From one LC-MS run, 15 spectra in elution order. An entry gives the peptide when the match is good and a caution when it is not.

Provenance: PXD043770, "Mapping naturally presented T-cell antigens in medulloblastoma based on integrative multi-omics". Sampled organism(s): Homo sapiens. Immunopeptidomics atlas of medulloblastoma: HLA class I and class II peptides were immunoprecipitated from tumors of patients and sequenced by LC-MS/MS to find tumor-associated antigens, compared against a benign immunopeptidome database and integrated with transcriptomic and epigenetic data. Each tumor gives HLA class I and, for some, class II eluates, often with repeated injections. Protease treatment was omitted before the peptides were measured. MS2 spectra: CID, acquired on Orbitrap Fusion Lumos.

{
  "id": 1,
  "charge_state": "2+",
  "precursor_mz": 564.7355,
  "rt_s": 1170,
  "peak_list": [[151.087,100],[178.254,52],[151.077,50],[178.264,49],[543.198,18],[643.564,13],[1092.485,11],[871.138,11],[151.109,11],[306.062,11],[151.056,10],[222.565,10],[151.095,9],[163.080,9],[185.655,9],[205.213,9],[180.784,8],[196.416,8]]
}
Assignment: none found

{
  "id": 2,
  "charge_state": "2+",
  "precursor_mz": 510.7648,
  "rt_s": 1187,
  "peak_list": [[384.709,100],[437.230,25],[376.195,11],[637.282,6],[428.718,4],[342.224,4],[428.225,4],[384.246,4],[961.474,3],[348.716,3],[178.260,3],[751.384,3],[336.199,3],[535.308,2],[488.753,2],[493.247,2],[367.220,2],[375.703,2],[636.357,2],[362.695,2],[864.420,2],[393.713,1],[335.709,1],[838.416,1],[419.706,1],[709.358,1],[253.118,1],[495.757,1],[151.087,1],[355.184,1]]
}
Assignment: RARPATDSF
Probability: 0.90
Elemental formula: C43H69N15O14
Calculated monoisotopic mass: 1019.5148 Da
Explained intensity: 70%
Bonds covered: 4 of 8
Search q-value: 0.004
Labelled peaks: 253.118 y2 | 637.282 y6 | 864.420 y8 | 384.246 b3 | 384.709 b7++ | 428.225 b8++ | 367.220 b3-NH3 | 535.308 b5-NH3 | 636.357 b6-NH3 | 751.384 b7-NH3 | 375.703 b7-H2O++ | 376.195 b7-NH3++ | 838.416 b8-NH3 | 419.706 b8-NH3++

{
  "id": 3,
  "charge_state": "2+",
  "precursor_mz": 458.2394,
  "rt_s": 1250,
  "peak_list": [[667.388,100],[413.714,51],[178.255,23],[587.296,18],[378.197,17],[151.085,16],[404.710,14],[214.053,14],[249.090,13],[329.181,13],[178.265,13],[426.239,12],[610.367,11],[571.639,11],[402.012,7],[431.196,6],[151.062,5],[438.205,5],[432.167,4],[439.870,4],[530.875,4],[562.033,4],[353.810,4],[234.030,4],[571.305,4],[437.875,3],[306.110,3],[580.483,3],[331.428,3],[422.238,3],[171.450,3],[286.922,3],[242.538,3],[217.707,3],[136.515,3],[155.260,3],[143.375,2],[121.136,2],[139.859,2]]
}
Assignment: no confident match

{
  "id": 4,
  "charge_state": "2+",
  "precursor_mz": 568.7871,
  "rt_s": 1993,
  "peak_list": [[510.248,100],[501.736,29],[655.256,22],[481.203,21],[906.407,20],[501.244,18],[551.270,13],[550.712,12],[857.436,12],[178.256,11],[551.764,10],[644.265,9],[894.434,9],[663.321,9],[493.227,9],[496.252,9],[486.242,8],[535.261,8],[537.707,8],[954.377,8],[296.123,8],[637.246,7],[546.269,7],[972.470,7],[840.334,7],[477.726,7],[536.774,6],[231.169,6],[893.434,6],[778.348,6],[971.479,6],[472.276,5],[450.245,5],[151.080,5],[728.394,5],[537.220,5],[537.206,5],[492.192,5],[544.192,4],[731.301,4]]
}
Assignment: SRYQQDQLV
Probability: 0.95
Elemental formula: C48H77N15O17
Calculated monoisotopic mass: 1135.5622 Da
Explained intensity: 44%
Bonds covered: 6 of 8
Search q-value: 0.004
Labelled peaks: 231.169 y2 | 893.434 y7 | 535.261 b4 | 663.321 b5 | 778.348 b6 | 906.407 b7 | 510.248 b8++ | 501.244 b8-H2O++ | 501.736 b8-NH3++
Probable co-eluting peptide: TTDSSYGQNY (2+), giving 296.123 y2 | 481.203 y4 | 492.192 b5 | 644.265 y5 | 655.256 b6 | 731.301 y6 | 840.334 b8 | 954.377 b9

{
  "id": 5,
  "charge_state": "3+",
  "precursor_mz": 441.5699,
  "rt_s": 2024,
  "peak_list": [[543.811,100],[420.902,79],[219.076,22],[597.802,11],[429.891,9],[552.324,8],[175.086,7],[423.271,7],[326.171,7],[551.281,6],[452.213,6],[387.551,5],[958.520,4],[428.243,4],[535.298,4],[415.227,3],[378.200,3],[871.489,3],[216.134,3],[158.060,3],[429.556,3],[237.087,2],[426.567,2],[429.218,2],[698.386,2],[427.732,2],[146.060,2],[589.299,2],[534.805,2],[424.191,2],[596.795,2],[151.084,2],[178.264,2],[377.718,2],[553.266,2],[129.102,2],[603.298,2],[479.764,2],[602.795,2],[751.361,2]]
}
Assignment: unidentified

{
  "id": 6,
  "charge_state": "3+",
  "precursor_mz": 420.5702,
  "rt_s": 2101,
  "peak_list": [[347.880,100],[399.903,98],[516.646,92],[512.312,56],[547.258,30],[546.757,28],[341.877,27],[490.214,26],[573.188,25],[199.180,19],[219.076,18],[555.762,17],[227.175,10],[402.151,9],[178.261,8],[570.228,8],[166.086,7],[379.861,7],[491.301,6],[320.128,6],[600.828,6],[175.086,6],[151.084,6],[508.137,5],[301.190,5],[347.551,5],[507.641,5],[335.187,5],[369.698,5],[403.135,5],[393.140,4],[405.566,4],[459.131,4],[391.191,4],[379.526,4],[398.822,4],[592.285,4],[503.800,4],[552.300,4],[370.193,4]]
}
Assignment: not identified

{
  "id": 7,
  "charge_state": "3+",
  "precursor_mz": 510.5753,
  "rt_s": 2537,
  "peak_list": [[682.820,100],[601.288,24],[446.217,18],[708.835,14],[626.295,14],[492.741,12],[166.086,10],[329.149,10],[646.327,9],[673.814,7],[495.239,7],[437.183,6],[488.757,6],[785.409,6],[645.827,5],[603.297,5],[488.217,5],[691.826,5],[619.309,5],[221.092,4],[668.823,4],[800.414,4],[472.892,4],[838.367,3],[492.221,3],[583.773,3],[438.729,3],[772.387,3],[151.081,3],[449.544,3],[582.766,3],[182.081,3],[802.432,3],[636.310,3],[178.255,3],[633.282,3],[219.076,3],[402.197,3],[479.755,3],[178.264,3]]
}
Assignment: no confident match

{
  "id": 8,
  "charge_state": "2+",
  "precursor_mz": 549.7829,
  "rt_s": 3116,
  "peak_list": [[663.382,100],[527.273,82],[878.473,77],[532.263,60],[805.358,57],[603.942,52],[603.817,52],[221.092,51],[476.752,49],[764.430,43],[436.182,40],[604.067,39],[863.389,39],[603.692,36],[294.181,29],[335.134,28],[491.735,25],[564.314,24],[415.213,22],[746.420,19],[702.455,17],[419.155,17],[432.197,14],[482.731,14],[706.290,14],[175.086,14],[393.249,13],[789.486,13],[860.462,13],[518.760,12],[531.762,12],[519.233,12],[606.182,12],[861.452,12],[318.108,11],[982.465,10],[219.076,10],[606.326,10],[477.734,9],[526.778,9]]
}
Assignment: unassigned

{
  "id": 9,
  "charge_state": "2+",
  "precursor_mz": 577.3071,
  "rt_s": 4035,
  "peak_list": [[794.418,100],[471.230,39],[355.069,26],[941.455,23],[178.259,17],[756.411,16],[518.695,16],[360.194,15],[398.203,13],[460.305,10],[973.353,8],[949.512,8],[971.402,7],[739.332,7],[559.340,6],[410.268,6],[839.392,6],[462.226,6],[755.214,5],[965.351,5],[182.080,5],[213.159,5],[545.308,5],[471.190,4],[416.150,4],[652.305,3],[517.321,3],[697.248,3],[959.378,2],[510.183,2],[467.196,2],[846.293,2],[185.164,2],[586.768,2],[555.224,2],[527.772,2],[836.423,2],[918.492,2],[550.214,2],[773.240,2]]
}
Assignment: no confident match

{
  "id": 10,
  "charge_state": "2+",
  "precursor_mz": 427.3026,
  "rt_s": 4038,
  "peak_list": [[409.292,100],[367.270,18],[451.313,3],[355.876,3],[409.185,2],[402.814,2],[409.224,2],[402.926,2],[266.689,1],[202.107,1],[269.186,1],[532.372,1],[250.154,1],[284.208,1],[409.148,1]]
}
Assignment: none found

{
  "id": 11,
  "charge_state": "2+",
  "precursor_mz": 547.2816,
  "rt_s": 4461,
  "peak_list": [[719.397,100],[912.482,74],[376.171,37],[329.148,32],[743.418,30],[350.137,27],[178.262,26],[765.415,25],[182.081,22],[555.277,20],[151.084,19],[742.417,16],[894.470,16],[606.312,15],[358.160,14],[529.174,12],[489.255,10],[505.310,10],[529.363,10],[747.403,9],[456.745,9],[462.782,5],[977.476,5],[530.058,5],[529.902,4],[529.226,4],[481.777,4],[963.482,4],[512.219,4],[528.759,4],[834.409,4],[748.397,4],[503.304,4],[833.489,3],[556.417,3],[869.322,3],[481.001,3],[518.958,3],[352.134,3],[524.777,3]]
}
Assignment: PLDQTPLFY
Probability: 0.80
Labelled peaks: 182.081 y1 | 329.148 y2 | 555.277 b5 | 765.415 b7 | 912.482 b8 | 747.403 b7-H2O | 894.470 b8-H2O

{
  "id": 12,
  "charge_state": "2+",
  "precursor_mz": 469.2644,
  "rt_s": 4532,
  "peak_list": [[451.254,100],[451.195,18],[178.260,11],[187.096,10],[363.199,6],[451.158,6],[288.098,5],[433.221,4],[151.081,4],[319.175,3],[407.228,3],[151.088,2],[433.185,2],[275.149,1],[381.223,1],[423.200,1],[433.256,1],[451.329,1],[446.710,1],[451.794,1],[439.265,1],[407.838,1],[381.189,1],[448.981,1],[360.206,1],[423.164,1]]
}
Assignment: unassigned

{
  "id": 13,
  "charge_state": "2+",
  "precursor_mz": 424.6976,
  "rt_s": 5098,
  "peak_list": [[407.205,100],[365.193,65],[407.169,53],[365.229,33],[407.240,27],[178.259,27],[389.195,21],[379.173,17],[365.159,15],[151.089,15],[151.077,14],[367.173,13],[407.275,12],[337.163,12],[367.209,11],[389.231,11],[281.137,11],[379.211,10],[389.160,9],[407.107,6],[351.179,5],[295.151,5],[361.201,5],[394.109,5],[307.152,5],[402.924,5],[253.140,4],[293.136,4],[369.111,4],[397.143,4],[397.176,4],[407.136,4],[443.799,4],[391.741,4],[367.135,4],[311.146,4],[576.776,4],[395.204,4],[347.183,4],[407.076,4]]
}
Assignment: no reliable match

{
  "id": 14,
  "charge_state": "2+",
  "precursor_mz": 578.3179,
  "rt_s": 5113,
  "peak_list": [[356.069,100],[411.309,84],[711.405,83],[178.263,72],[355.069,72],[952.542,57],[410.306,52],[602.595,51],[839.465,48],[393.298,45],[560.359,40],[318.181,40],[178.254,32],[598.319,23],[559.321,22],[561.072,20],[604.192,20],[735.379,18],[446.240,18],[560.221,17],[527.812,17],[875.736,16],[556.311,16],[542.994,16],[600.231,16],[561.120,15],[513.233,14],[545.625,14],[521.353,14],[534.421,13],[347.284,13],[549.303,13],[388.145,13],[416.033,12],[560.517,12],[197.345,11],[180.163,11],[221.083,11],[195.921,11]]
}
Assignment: no confident match

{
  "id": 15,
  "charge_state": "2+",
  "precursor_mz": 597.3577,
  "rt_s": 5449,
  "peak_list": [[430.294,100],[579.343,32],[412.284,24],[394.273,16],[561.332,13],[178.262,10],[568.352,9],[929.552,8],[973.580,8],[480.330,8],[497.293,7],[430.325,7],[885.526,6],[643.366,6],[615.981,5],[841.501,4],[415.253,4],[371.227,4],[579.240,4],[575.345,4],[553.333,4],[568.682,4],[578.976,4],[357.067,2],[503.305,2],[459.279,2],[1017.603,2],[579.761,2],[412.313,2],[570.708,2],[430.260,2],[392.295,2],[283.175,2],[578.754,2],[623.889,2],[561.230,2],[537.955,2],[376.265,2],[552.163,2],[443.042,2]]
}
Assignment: not identified